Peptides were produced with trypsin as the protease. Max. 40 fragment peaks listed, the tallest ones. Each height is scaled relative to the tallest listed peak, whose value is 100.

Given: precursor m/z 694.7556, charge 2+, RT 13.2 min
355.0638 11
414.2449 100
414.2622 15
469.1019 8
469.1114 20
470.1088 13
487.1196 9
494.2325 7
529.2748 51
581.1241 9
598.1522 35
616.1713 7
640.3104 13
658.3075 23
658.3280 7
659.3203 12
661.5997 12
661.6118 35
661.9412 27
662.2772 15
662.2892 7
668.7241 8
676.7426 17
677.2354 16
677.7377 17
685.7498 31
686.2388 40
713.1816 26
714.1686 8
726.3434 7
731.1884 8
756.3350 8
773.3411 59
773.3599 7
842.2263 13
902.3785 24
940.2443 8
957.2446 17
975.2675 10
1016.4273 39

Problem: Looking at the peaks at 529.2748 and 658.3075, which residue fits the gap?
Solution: Observed 129.0327, residue mass 129.0426, matched to glutamate (E).

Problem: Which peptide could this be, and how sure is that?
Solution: {"EY[Phospho]NEDEDPAAR": "99%"}

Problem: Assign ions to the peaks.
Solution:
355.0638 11 b2-H2O
414.2449 100 y4
414.2622 15 none
469.1019 8 none
469.1114 20 b3-H2O
470.1088 13 none
487.1196 9 b3
494.2325 7 none
529.2748 51 y5
581.1241 9 none
598.1522 35 b4-H2O
616.1713 7 b4
640.3104 13 y6-H2O
658.3075 23 y6
658.3280 7 none
659.3203 12 none
661.5997 12 none
661.6118 35 none
661.9412 27 none
662.2772 15 none
662.2892 7 none
668.7241 8 none
676.7426 17 none
677.2354 16 none
677.7377 17 none
685.7498 31 precursor-H2O^2
686.2388 40 precursor-NH3^2
713.1816 26 b5-H2O
714.1686 8 b5-NH3
726.3434 7 none
731.1884 8 b5
756.3350 8 none
773.3411 59 y7
773.3599 7 none
842.2263 13 b6-H2O
902.3785 24 y8
940.2443 8 none
957.2446 17 b7-H2O
975.2675 10 b7
1016.4273 39 y9

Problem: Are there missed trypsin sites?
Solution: Zero missed sites.

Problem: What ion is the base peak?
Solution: m/z 414.2449 is y4: the last 4 residues (PAAR), charge 1+.

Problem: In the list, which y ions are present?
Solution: y4, y5, y6, y7, y8 and y9.